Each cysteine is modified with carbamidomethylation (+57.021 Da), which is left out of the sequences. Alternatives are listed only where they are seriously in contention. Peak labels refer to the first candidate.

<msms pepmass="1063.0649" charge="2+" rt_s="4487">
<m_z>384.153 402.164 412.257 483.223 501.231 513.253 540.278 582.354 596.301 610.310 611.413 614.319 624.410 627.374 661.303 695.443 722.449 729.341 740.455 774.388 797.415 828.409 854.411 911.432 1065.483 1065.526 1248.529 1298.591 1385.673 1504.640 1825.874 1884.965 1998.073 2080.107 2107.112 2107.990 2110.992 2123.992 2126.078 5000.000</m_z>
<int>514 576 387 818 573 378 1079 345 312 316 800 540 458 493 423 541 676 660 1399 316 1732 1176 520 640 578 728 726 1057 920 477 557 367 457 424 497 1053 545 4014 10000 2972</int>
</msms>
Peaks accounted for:
| m/z | ion |
|---|---|
| 611.413 | b6 |
| 722.449 | b7-18 |
| 740.455 | b7 |
| 797.415 | y7 |
| 1385.673 | y12 |
Leading candidate: GTIILLEPVNYDPPDNQVK - about even
Observed mass: 2124.115 Da

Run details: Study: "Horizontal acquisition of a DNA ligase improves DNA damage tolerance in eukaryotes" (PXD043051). The specimen is from Adineta vaga. Sample details: material: whole animal soluble protein extract. Proteins were digested with trypsin. Mass spectrometer: timsTOF Pro.